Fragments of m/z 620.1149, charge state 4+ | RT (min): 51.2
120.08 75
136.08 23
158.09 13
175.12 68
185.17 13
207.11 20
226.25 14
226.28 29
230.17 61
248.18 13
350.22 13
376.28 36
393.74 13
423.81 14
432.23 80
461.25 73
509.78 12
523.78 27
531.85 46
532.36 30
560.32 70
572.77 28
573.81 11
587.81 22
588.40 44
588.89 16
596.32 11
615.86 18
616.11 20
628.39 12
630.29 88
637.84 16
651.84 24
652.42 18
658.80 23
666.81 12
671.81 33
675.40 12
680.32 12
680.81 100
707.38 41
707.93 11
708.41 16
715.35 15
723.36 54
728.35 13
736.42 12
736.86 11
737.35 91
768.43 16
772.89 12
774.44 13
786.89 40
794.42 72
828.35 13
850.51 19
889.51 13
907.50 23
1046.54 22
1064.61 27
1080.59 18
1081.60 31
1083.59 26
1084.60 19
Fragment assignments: {"230.17": "whole tag", "350.22": "b4^2", "376.28": "y1", "393.74": "b5^2", "423.81": "y3^2", "523.78": "b7^2", "531.85": "y5^2", "587.81": "b8^2", "588.40": "y6^2", "615.86": "prec-17^4", "616.11": "prec-17^4+i", "651.84": "b9^2", "652.42": "y7^2", "707.93": "y8-17^2", "1046.54": "b7"}
What it could be:
- [+229.1629]-RAIESMEQQLSELK[+229.1629]K[+229.1629] | 0.99
Modifications: a TMT 6/10/11-plex tag on the N-terminus, a TMT 6/10/11-plex tag on K14 and a TMT 6/10/11-plex tag on K15 | Theoretical neutral mass: 2476.4292 Da | Cleavages seen: 8 of 14 | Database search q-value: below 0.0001 | Organism: Homo sapiens | Order not fixed by the main ion series: R1-E4, M6-E7, S11-E12, L13-K14

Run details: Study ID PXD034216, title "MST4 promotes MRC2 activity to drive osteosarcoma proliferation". Origin (species): Homo sapiens. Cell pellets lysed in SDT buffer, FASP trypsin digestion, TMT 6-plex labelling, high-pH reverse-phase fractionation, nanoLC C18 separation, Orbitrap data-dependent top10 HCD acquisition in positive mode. Experimental condition: strain: SaOS-2; material: osteosarcoma cells; tmt mix: MST4 overexpression and empty vector control, three replicates each. Protein digestion was performed with trypsin. Peptides were fragmented with HCD and the spectra were recorded on Orbitrap Fusion.